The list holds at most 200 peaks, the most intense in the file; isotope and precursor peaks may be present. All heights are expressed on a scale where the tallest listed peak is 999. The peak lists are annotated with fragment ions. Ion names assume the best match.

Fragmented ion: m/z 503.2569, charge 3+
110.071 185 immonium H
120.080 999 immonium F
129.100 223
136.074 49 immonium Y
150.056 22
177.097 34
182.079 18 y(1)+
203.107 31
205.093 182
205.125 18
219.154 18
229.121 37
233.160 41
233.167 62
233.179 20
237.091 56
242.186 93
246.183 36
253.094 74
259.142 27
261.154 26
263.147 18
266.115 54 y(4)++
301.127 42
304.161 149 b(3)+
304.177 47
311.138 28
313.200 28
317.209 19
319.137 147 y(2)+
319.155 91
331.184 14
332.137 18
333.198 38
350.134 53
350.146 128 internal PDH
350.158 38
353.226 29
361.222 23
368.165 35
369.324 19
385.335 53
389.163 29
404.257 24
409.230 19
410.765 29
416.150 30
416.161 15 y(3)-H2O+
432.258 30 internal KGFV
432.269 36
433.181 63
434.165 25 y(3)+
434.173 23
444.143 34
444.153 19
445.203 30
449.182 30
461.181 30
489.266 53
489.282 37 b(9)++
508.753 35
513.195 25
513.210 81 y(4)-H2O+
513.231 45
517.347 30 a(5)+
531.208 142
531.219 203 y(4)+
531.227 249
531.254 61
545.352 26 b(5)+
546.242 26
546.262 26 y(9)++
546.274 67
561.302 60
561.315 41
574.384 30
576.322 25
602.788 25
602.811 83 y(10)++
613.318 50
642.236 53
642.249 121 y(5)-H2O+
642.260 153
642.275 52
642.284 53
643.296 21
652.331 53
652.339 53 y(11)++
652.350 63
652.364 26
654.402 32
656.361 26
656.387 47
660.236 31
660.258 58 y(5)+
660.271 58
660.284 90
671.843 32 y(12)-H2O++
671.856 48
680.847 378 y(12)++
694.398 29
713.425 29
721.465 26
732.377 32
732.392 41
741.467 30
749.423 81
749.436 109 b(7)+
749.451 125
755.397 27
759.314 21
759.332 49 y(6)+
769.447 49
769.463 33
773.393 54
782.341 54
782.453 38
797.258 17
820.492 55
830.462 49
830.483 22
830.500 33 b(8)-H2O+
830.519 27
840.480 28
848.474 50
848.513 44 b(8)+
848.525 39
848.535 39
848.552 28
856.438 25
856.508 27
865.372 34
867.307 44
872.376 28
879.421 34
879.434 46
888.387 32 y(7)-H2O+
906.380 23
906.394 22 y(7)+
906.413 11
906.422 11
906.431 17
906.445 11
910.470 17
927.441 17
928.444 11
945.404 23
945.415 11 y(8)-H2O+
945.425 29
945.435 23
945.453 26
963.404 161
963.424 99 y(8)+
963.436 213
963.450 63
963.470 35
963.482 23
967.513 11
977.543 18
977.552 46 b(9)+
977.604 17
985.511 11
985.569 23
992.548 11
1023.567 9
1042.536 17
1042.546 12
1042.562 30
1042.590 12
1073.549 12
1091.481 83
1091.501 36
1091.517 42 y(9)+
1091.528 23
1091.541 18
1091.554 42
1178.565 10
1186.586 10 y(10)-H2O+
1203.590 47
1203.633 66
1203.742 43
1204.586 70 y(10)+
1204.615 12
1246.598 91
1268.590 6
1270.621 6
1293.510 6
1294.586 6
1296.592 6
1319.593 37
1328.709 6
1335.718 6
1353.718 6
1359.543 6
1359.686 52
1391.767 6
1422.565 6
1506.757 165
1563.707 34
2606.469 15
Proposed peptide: FGVIKGFVEPDHY 0.99
Mods: none; Calculated monoisotopic mass: 1506.7507 Da; Error: -1.2 ppm; Intensity explained: 34%; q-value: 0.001; From protein: Transferrin receptor protein 1 (TFRC, P02786); Taxon: Homo sapiens; Measured neutral mass: 1506.749 Da; Residues the ladder does not order: none

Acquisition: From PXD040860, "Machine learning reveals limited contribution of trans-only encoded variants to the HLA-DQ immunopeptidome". Taxonomy: Homo sapiens. The sample: run type: fraction series; strain: IHW09004; material: HLA-homozygous B lymphoblastoid cells; medium: RPMI with 15% fetal bovine serum and sodium pyruvate; extract: HLA-DQ-bound peptides (SPVL3 antibody affinity eluate); fraction: RP-HPLC fraction 22. Was there a digestion step? No, the peptides were measured without protease treatment. The data come from TripleTOF 5600.